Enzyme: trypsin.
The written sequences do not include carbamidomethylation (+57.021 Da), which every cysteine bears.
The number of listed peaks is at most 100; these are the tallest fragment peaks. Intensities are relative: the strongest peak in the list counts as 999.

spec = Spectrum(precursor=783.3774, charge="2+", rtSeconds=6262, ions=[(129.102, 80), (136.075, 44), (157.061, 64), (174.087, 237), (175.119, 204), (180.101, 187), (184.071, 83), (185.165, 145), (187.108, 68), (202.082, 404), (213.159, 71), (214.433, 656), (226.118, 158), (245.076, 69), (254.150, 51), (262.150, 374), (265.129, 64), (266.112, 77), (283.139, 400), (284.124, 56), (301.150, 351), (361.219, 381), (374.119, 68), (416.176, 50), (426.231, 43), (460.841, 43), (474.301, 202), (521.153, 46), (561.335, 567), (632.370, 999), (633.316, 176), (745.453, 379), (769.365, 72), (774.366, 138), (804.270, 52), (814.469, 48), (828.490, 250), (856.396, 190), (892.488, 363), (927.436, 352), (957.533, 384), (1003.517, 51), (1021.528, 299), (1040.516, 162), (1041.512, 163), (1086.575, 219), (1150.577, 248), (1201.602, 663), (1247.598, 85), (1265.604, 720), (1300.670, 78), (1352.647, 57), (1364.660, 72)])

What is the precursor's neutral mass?
It is 1564.740 Da, since (m/z − 1.00728) × 2 gives that value.

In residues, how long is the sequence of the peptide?
It contains 14 residues.

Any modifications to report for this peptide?
Yes, record oxidation on M7.

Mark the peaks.
175.12 = y1; 262.15 = y2; 361.22 = y3; 474.30 = y4; 561.34 = y5; 632.37 = y6; 745.45 = y7; 892.49 = y8; 1021.53 = y9; 1150.58 = y10; 1265.60 = y11; 1364.66 = y12; 202.08 = b2; 301.15 = b3; 416.18 = b4; 828.49 = y8-CH4SO; 957.53 = y9-CH4SO; 1003.52 = y9-H2O; 1086.58 = y10-CH4SO; 1201.60 = y11-CH4SO; 1247.60 = y11-H2O; 1300.67 = y12-CH4SO; 184.07 = b2-H2O; 283.14 = b3-H2O; 284.12 = b3-NH3; 804.27 = b7-NH3; 174.09 = a2; 774.37 = precursor-H2O^2; 185.17 = IV-CO internal; 187.11 = SV internal; 213.16 = IV internal; 245.08 = DE internal; 374.12 = DEE internal; 521.15 = DEEM[Oxidation] internal

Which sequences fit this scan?
NSVDEEM[Oxidation]IASIVSR
Probability correct: 0.99